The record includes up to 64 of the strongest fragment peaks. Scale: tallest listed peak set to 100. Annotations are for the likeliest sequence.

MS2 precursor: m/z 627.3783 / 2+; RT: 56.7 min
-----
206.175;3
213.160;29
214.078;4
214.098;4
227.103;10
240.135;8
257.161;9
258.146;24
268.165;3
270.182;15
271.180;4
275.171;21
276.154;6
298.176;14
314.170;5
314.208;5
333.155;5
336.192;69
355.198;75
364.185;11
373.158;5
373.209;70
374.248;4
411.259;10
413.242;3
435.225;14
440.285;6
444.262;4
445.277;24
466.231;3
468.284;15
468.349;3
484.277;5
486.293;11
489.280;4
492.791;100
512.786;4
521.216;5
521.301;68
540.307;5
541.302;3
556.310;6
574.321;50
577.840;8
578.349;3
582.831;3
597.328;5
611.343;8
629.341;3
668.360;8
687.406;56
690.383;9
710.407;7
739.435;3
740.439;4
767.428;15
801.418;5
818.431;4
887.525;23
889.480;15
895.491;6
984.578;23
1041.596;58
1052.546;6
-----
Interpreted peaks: 492.791 = y8++, 355.198 = GPK(lac) internal, 521.301 = y9++, 1041.596 = y9, 687.406 = y6, 574.321 = y5, 213.160 = b2, 445.277 = y4, 258.146 = y2-NH3, 887.525 = y7, 984.578 = y8, 275.171 = y2, 468.284 = LGPK(lac) internal, 270.182 = b3, 298.176 = PK(lac) internal, 411.259 = PK(lac)I internal, 257.161 = y2-H2O, 577.840 = y10++, 611.343 = PK(lac)IEA internal, 710.407 = PK(lac)IEAV internal, 556.310 = y5-H2O, 540.307 = PK(lac)IE internal, 314.170 = IEA internal, 484.277 = y8-NH3++, 314.208 = K(lac)I internal, 444.262 = y7++, 512.786 = y9-NH3++, 413.242 = IEAV internal, 268.165 = LGP internal
Rank 1: VLGPK(lac)IEAVQK
ID confidence: favoured, 75%
Other contenders: none found
Precursor neutral mass: 1252.742 Da

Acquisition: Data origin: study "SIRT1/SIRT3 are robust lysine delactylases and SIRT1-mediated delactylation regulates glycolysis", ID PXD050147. The sample was taken from Homo sapiens. The sample: strain: HepG2; material: cells; health: hepatoblastoma; genotype: wild type; extract: lysine lactylation peptide enrichment (pan anti-Kla). Protein digestion was performed with trypsin. Measured on Q Exactive HF (HCD).